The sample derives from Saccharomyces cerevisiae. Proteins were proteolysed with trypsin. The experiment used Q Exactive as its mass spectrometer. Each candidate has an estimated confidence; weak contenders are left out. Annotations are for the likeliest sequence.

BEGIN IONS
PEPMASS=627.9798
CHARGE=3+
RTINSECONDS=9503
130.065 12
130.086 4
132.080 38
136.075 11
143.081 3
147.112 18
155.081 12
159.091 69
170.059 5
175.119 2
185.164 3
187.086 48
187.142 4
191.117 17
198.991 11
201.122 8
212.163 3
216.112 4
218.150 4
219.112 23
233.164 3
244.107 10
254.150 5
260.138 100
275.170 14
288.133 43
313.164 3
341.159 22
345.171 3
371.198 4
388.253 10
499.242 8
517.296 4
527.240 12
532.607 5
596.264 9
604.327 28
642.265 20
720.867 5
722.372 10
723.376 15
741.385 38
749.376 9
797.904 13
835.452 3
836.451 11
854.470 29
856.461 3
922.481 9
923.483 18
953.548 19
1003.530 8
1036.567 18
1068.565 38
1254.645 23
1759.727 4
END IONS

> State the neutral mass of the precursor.
The expression (m/z − 1.00728) × 3 evaluates to 1880.918 Da.

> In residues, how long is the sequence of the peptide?
It contains 16 residues.

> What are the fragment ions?
147.112 y1 +K
218.150 y2 +A
275.170 y3 +G
388.253 y4 +L
517.296 y5 +E
604.327 y6 +S
741.385 y7 +H
371.198 y7++
854.470 y8 +L
953.548 y9 +V
1068.565 y10 +D
1254.645 y11 +W
720.867 y12++ +W
749.376 y13++ +G
797.904 y14++ +P
288.133 b2 +TW
130.086 y1-NH3
201.122 y2-NH3
723.376 y7-H2O
836.451 y8-H2O
260.138 a2
155.081 PG internal
216.112 GW-CO internal
244.107 GW internal
341.159 WPG internal
527.240 WPGW internal
642.265 PGWWD internal
159.091 imm(W)

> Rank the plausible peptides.
TWPGWWDVLHSELGAK
Probability: 0.99

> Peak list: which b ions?
b2.

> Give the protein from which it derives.
Pentafunctional AROM polypeptide (ARO1, P08566), residues 857 to 872.